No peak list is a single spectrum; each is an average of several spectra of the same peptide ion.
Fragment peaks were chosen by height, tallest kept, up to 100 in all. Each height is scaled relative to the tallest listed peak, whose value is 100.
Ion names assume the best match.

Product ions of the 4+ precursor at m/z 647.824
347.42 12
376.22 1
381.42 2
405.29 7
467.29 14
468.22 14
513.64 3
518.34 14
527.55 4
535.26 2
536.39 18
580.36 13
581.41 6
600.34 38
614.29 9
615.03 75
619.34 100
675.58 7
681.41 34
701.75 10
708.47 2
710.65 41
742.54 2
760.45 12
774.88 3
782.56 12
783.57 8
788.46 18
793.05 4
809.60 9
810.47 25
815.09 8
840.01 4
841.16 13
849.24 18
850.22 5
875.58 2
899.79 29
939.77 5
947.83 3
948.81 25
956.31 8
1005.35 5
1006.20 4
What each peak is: 518.34 y4, 760.45 y6 +LE, 841.16 y13 2+, 948.81 y15 2+ +TN, 1005.35 y16 2+ +I, 467.29 b4, 580.36 b5 +I, 347.42 b6 2+ +I, 536.39 b9 2+ +TNY, 710.65 y12-H3PO4 2+, 899.79 y15-H3PO4 2+, 600.34 y15-H3PO4 3+, 956.31 y16-H3PO4 2+, 701.75 b12-H3PO4 2+, 809.60 b14-H3PO4 2+, 815.09 b20 3+ or y20-H2O 3+, 849.24 y14-H3PO4 2+ or b14-H2O 2+, 581.41 b5 isotope
Likeliest peptide: KNSHIITNYFS(ph)DSQILEDKKK (prob. 60%) or KNSHIITNYFSDS(ph)QILEDKKK (prob. 30%) or KNSHIIT(ph)NYFSDSQILEDKKK (prob. 5%)
The site of the modification is ambiguous.
From protein: MATH and LRR domain-containing protein PFE0570w (PFE0570w, Q8I3Z1)
Species: Plasmodium falciparum

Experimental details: The sample was prepared from Plasmodium falciparum. For these spectra the fragmentation method was CID. Fragment m/z values are accurate only to about 0.5.